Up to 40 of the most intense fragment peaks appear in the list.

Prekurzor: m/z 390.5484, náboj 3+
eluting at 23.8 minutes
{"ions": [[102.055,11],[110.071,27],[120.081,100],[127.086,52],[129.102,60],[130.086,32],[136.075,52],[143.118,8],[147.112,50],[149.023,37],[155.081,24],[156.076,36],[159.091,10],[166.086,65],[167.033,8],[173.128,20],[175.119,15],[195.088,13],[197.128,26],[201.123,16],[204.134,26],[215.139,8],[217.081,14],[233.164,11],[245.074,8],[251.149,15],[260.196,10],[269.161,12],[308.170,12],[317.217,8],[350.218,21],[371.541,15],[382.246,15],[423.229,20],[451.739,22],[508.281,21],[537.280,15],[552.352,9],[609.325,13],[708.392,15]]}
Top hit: GPLGHVEYLGK [0.99]
Chemical formula: C54H84N14O15
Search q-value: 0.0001
Order not fixed by the main ion series: E7-Y8
Matched peaks:
102.055  Imm-E
110.071  Imm-H
127.086  a_2
129.102  y_1-H2O
130.086  y_1-NH3
136.075  Imm-Y
147.112  y_1
155.081  b_2
204.134  y_2
308.170  int. LGH
317.217  y_3
371.541  y_10+++
423.229  y_7++
451.739  y_8++
508.281  y_9++
609.325  y_5
708.392  y_6

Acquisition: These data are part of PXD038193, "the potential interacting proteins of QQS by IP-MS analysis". The sample was obtained from Arabidopsis thaliana. Experimental condition: material: anthers; time: flower stage 12-15; genotype: QQS overexpression (35S:QQS-GFP); extract: anti-GFP immunoprecipitation. Peptides were produced with trypsin as the protease. The instrument was LTQ, and the fragmentation method was HCD.